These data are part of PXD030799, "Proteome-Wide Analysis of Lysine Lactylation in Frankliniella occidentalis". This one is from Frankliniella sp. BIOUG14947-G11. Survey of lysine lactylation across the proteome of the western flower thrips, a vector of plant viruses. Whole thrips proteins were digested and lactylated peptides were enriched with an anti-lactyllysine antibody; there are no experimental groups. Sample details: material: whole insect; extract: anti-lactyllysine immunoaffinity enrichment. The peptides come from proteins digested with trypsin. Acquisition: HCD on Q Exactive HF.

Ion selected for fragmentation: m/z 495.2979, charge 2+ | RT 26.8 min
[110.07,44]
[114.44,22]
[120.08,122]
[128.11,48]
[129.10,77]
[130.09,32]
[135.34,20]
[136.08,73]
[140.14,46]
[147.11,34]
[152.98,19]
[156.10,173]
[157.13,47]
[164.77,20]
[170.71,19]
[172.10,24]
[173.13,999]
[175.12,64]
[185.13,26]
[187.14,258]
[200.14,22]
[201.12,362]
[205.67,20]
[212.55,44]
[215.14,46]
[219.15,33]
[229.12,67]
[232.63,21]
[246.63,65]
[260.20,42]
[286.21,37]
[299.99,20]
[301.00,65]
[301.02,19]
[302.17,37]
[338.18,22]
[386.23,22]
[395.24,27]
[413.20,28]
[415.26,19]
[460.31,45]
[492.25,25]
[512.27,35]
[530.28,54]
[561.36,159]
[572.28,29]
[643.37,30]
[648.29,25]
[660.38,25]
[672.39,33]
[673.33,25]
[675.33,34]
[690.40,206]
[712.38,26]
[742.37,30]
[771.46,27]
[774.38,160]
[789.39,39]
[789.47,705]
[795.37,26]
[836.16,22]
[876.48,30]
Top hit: TVVETK[Lactyl]IK
Conf.: 0.75
Matched peaks: 147.11 (y1), 260.20 (y2), 460.31 (y3), 561.36 (y4), 690.40 (y5), 789.47 (y6), 395.24 (y6++), 201.12 (b2), 530.28 (b5), 129.10 (y1-H2O), 130.09 (y1-NH3), 672.39 (y5-H2O), 771.46 (y6-H2O), 386.23 (y6-H2O++), 512.27 (b5-H2O), 712.38 (b6-H2O), 173.13 (a2), 229.12 (int VE), 302.17 (int TK[Lactyl]), 415.26 (int TK[Lactyl]I)